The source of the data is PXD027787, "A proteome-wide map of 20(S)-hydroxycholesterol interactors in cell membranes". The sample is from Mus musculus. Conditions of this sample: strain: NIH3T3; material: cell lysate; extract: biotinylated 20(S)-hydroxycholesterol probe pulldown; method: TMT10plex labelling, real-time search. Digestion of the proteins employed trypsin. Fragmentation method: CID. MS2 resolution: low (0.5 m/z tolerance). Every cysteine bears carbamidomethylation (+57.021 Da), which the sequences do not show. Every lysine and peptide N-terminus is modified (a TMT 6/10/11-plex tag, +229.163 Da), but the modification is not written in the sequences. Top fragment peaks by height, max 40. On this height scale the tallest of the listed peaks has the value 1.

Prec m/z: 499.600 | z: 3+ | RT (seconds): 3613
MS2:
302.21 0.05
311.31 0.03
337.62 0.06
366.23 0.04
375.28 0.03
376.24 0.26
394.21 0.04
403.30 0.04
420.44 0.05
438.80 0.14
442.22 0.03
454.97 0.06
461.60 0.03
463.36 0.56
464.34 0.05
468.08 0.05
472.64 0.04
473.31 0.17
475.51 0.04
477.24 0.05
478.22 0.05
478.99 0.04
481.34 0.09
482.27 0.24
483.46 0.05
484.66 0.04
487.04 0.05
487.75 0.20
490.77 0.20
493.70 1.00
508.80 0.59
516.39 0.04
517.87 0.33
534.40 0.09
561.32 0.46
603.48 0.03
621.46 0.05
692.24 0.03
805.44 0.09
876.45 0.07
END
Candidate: EESTEASASK [99%]
Molecular formula: C56[13C]8H107N13[15N]2O25 | Monoisotopic mass: 1495.7772 Da | Intensity explained: 76% | Bond coverage: 5 of 9 | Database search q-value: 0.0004 | Neutral mass: 1495.778 Da | Order not fixed by the main ion series: E1-E5
Peak assignments:
| m/z | ion |
|---|---|
| 311.31 | y4^2 |
| 376.24 | y1 |
| 394.21 | b5-H2O^2 |
| 438.80 | b6^2 |
| 463.36 | y2 |
| 464.34 | y2 M+1 |
| 473.31 | b7-H2O^2 |
| 482.27 | b7^2 |
| 493.70 | p-H2O^3 |
| 508.80 | b8-H2O^2 |
| 516.39 | y3-H2O |
| 517.87 | b8^2 |
| 534.40 | y3 |
| 561.32 | b9^2 |
| 603.48 | y4-H2O |
| 621.46 | y4 |
| 805.44 | b5 |
| 876.45 | b6 |